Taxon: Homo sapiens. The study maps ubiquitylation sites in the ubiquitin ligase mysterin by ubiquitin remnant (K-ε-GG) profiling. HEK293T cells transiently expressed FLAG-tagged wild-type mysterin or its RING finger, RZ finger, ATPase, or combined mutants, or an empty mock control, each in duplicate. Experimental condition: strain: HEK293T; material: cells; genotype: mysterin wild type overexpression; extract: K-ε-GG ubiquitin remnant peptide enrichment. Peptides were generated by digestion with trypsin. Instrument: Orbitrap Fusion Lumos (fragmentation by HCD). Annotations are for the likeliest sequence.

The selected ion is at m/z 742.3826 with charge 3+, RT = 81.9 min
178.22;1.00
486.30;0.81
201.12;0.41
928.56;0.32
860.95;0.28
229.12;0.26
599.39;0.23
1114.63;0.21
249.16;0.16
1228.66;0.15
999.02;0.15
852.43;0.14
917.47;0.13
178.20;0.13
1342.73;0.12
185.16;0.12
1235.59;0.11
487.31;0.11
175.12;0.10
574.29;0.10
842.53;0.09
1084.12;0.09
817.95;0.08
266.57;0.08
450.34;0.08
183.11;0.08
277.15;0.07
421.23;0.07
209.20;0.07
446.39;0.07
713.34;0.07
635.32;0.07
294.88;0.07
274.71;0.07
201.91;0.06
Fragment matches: y1 = 175.12, y4 = 486.30, y5 = 599.39, y7 = 928.56, y8 = 1114.63, y9 = 1228.66, y10 = 1342.73, y14^2 = 860.95, y15^2 = 917.47, y16^2 = 999.02, b2 = 229.12, y14-17^2 = 852.43, b5-18 = 574.29, a2 = 201.12, YL-28 internal = 249.16, YL internal = 277.15
Proposed peptide: EVYLSGSFNNWSK(gg)LPLTR - confident, 99%
Mods: a diglycine remnant of ubiquitin on K13; Calculated mass: 2224.1277 Da; Explained intensity: 59%; Cleavages seen: 10 of 17; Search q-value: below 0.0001; Source protein: 5'-AMP-activated protein kinase subunit beta-1 (PRKAB1, Q9Y478); Organism: Homo sapiens